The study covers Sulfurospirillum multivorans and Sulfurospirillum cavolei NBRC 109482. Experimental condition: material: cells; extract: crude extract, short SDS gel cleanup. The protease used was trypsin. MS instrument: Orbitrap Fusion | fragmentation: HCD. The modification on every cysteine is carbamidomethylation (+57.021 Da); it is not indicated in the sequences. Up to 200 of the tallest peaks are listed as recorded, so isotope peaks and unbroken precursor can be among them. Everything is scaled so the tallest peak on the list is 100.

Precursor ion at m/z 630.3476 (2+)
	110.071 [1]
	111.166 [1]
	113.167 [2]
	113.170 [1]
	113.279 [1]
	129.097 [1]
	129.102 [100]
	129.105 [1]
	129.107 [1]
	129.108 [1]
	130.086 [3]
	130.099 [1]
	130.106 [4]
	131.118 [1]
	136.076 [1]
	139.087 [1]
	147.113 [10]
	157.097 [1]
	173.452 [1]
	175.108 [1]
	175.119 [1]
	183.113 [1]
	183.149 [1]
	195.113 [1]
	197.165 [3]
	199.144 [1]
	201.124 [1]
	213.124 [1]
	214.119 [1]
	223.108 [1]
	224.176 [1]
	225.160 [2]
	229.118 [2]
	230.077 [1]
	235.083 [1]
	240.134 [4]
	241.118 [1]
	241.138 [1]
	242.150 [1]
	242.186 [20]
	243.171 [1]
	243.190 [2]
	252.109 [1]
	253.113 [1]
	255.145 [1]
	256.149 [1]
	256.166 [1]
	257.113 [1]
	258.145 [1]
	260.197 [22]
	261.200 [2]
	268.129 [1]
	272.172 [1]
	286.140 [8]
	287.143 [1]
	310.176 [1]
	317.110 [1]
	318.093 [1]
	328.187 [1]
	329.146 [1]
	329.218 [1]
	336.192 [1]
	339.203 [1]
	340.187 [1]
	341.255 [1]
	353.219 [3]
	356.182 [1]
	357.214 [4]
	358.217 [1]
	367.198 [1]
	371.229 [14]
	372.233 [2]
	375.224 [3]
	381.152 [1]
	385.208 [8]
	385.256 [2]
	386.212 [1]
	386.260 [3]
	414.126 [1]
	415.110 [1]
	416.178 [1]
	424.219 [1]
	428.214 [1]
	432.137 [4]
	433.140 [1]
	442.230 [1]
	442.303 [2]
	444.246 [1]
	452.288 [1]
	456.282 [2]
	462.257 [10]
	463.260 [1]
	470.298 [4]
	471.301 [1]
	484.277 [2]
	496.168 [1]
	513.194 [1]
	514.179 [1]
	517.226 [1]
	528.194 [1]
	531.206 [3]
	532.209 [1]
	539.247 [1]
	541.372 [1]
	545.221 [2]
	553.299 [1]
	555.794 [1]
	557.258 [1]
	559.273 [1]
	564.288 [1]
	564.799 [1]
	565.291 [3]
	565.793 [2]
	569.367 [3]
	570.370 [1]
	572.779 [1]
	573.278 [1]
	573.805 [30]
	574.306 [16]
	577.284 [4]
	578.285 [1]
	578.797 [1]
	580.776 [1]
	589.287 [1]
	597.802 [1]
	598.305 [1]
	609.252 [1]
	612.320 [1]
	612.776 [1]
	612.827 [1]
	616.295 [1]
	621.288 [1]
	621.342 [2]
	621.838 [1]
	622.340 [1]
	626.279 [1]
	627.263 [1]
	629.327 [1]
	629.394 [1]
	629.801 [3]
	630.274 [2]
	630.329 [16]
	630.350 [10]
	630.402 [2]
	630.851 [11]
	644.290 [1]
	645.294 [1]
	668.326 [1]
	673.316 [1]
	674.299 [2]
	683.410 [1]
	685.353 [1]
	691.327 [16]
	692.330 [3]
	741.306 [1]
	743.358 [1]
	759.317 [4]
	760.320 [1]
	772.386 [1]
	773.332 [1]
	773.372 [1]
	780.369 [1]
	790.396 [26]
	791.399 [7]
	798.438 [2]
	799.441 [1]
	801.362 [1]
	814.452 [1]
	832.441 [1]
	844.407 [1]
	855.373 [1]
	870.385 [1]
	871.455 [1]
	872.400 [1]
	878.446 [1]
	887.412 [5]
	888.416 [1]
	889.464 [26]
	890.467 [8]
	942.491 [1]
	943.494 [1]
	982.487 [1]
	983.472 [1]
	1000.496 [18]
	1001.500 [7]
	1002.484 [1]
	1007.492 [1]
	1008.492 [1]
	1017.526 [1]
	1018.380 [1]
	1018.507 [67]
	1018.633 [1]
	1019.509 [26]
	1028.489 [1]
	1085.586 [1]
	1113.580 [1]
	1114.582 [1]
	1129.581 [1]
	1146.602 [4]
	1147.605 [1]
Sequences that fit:
1) IKEVVNDSDLK (0.99)
Elemental formula: C54H94N14O20
Monoisotopic mass: 1258.6769 Da
Matched intensity: 81%
Protein: Chaperone protein DnaK (dnaK, A0AA86AMD5)
Residues: 314-324
Protein's organism: Sulfurospirillum multivorans
Measured neutral mass: 1258.681 Da
Order not shown by the fragments: none
Matched peaks:
ion	m/z
y1+	147.11
y2+	260.20
y3+	375.22
y4+	462.26
y5+	577.28
y6+	691.33
y7+	790.40
y8+	889.46
y9+	1018.51
y10+	1146.60
y10++	573.81
b2+	242.19
b3+	371.23
b4+	470.30
b5+	569.37
b6+	683.41
b7+	798.44
b9+	1000.50
b10+	1113.58
y1-H2O+	129.10
y1-NH3+	130.09
y2-NH3+	243.17
y3-H2O+	357.21
y4-H2O+	444.25
y5-H2O+	559.27
y6-H2O+	673.32
y6-NH3+	674.30
y7-H2O+	772.39
y7-NH3+	773.37
y8-H2O+	871.46
y10-NH3+	1129.58
y10-H2O++	564.80
y10-NH3++	565.29
b2-H2O+	224.18
b2-NH3+	225.16
b3-H2O+	353.22
b4-H2O+	452.29
b9-H2O+	982.49
b9-NH3+	983.47
a4+	442.30
a5+	541.37
a10+	1085.59
parent-H2O++	621.34
parent++	630.35
VV internal	199.14
EV-CO internal	201.12
VN internal	214.12
EV internal	229.12
ND internal	230.08
KE-H2O internal	240.13
KE internal	258.15
EVV-H2O internal	310.18
NDS internal	317.11
DSD internal	318.09
EVV internal	328.19
VND internal	329.15
VNDS internal	416.18
VVND internal	428.21
NDSD internal	432.14
EVVN internal	442.23
KEVV internal	456.28
KE-H2O internal M+1	241.14
b2+ M+1	243.19
y2+ M+1	261.20
y3-H2O+ M+1	358.22
b3+ M+1	372.23
NDSD internal M+1	433.14
y4+ M+1	463.26
b4+ M+1	471.30
y10-NH3++ M+1	565.79
b5+ M+1	570.37
y10++ M+1	574.31
y5+ M+1	578.29
parent-H2O++ M+1	621.84
parent-H2O++ M+2	622.34
parent++ M+1	630.85
y6+ M+1	692.33
y7+ M+1	791.40
b7+ M+1	799.44
y8+ M+1	890.47
b9+ M+1	1001.50
y9+ M+1	1019.51
b10+ M+1	1114.58
y10+ M+1	1147.61